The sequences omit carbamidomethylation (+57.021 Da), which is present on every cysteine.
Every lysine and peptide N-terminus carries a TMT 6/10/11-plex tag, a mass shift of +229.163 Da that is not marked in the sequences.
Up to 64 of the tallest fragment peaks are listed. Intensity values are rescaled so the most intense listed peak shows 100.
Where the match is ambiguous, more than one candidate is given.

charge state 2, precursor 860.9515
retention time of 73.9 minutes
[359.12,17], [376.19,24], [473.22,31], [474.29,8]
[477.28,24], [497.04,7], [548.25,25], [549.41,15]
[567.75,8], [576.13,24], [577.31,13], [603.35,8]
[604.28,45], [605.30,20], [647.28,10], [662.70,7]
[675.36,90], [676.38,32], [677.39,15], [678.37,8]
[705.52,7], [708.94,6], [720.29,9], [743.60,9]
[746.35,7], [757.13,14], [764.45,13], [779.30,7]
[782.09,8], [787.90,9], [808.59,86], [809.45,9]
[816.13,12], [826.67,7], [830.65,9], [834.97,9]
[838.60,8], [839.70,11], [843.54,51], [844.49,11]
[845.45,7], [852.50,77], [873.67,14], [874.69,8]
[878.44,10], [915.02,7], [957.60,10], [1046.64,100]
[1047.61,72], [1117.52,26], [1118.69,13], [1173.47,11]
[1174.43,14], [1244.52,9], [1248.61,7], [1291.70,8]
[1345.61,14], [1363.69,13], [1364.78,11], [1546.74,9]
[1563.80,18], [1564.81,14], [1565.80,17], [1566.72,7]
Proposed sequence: ENMAPANSEATK, probability 99%
Modified residues: only the fixed ones; Chemical formula: C66[13C]8H123N17[15N]2O25S; Calculated mass: 1719.8867 Da; Mass error: +1.0 ppm; Share of listed intensity explained: 57%; Bond coverage: 9 of 11; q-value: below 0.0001; Protein match: Rab11 family-interacting protein 1 (RAB11FIP1, Q6WKZ4); Protein's organism: Homo sapiens; Order not fixed by the main ion series: P5-A6, S8-E9
Fragment annotation: 359.12 -> b(1); 376.19 -> y(1); 473.22 -> b(2); 474.29 -> b(2) isotope; 477.28 -> y(2); 548.25 -> y(3); 576.13 -> a(3); 604.28 -> b(3); 605.30 -> b(3) isotope; 647.28 -> a(4); 675.36 -> b(4); 676.38 -> b(4) isotope; 746.35 -> y(5)-H2O; 764.45 -> y(5); 843.54 -> b(6); 844.49 -> b(6) isotope; 878.44 -> y(6); 957.60 -> b(7); 1046.64 -> y(8); 1047.61 -> y(8) isotope; 1117.52 -> y(9); 1118.69 -> y(9) isotope; 1173.47 -> b(9); 1244.52 -> b(10); 1248.61 -> y(10); 1345.61 -> b(11)

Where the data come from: Sample from Homo sapiens. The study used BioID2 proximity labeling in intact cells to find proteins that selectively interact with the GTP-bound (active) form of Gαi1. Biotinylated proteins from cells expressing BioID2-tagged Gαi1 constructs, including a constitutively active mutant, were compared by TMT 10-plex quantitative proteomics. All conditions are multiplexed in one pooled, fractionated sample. The protease used was trypsin. Peptides were fragmented with CID and the spectra were recorded on Orbitrap Fusion. MS2 resolution: low (0.5 m/z tolerance).